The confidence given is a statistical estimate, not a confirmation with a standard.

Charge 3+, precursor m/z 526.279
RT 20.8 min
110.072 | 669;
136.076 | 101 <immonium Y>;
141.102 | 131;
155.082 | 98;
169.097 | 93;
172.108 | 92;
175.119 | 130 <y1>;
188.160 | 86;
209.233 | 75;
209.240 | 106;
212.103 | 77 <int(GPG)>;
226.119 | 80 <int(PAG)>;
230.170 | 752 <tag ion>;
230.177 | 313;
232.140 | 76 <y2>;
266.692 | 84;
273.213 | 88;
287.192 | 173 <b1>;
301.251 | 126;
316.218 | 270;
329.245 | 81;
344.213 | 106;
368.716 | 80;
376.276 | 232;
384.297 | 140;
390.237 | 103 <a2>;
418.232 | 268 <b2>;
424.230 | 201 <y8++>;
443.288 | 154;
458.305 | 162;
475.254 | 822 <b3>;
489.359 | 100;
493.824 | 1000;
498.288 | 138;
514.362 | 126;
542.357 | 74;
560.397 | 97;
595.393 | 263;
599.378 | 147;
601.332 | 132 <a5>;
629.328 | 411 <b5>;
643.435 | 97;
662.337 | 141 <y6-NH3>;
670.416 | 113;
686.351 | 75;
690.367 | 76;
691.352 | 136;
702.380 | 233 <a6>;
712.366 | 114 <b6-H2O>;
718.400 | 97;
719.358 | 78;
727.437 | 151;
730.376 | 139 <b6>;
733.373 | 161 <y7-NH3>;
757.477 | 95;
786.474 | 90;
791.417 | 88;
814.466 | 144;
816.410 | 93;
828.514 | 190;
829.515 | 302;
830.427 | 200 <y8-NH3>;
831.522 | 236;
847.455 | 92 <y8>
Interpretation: [+229.1629]-GMGPGTPAGYGR[+14.0157]GR
Probability correct: 85%
Molecular formula: C64[13C]4H110N21[15N]O19S; Theoretical neutral mass: 1575.8143 Da

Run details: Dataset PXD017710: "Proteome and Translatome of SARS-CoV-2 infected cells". The sample was prepared from Homo sapiens. Digestion of the proteins employed trypsin. The instrument was Q Exactive HF, and the fragmentation method was HCD.